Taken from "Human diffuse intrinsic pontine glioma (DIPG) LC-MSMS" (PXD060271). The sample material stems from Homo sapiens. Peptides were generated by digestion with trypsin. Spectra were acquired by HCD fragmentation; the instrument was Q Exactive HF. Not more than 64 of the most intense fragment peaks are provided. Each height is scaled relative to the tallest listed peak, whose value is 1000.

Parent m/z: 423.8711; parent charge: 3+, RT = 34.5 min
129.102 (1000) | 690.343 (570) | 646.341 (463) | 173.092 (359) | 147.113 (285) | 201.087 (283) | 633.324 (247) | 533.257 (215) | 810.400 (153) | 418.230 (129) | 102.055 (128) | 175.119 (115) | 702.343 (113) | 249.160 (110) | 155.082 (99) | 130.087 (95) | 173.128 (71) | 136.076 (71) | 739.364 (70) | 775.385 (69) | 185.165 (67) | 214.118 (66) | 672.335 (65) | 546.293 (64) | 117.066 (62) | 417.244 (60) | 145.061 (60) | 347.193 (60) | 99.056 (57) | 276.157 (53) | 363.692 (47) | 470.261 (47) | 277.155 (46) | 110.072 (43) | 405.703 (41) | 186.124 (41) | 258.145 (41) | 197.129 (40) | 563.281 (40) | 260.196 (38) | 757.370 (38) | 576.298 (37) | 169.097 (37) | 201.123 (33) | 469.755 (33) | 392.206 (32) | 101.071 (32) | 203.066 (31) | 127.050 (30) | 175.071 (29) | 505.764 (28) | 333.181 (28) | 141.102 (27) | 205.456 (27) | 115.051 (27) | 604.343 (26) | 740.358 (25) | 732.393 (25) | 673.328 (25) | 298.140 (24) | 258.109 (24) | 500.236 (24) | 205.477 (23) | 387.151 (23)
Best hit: GSDSIAYDKGEK, 99%
Molecular formula: C53H84N14O22
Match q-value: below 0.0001
Protein: Alpha-adducin (ADD1, P35611)
Order taken from the database: G1-S2, S4-I5, D8-K9
Assignments: y1-H2O+ (129.102), y1+ (147.113), y7+ (810.400), immonium E (102.055), y1-NH3+ (130.087), immonium Y (136.076), y6+ (739.364), a2+ (117.066), b2+ (145.061), y2+ (276.157), y7++ (405.703), y2-H2O+ (258.145), y10++ (563.281), y5+ (576.298), b2-H2O+ (127.050), y9++ (505.764), y3+ (333.181)